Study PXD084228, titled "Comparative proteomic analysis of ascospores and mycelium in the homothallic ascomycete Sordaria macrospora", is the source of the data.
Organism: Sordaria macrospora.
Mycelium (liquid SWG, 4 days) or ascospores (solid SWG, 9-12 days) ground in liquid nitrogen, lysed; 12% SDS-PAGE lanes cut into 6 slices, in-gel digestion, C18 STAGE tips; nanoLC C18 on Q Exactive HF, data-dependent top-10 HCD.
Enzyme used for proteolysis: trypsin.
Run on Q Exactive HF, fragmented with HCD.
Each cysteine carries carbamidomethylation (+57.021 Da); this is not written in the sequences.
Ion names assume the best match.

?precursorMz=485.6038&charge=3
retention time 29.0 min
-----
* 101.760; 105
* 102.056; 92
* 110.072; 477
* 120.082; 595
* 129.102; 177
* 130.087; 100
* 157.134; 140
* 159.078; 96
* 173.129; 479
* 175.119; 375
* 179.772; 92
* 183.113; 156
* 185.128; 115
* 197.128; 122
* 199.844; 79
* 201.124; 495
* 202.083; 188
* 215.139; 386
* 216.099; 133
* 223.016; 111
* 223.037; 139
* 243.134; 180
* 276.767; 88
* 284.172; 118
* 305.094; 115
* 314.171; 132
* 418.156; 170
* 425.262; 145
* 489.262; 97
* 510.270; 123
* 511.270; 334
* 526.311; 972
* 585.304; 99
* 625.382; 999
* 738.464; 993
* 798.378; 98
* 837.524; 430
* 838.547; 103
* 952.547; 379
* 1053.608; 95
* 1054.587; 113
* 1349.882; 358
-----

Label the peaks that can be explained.
175.119 is y1 +R, 425.262 is y3 +HL, 526.311 is y4 +T, 625.382 is y5 +V, 738.464 is y6 +L, 837.524 is y7 +V, 1053.608 is y9 +TD, 201.124 is b2 +LS, 183.113 is b2-H2O, 173.129 is a2, 202.083 is internal-SN, 216.099 is internal-NT, 418.156 is internal-SNTD, 110.072 is imm. H

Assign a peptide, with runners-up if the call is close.
1. LSSNTDVLVTHLR, 99%

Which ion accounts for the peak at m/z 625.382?
The ion observed at m/z 625.382 is y5. It represents the last 5 residues (VTHLR), charge 1+.